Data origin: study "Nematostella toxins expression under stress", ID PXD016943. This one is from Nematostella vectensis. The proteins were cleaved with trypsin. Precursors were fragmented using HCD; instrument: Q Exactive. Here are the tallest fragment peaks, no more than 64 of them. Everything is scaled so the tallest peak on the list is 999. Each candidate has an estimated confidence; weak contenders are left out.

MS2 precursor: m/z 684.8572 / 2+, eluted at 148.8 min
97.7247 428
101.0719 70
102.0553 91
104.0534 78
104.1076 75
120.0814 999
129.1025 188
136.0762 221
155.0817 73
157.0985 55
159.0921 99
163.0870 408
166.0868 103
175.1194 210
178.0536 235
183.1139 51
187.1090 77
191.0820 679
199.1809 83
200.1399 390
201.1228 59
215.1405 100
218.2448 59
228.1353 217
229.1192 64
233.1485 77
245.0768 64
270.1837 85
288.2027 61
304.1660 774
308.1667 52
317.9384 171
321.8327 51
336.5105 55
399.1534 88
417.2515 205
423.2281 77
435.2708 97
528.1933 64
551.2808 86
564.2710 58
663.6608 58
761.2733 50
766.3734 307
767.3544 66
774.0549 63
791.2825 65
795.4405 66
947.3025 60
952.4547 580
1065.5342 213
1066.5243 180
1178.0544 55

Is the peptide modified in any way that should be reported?
Yes. What should be reported: carbamylation on the N-terminus.

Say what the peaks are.
immonium Q = 101.0719 | immonium E = 102.0553 | immonium F = 120.0814 | y1-H2O = 129.1025 | immonium W = 159.0921 | a1 = 163.0870 | b1 = 191.0820 | b2 = 304.1660 | b3 = 417.2515 | y3 = 423.2281 | y5 = 551.2808 | y7 = 766.3734 | y8 = 952.4547 | y9 = 1065.5342

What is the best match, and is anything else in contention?
(carb)-FIIWSQGAFEK [highly likely]

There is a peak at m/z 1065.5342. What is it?
The signal at m/z 1065.5342 corresponds to y9, namely the last 9 residues (IWSQGAFEK), charge 1+.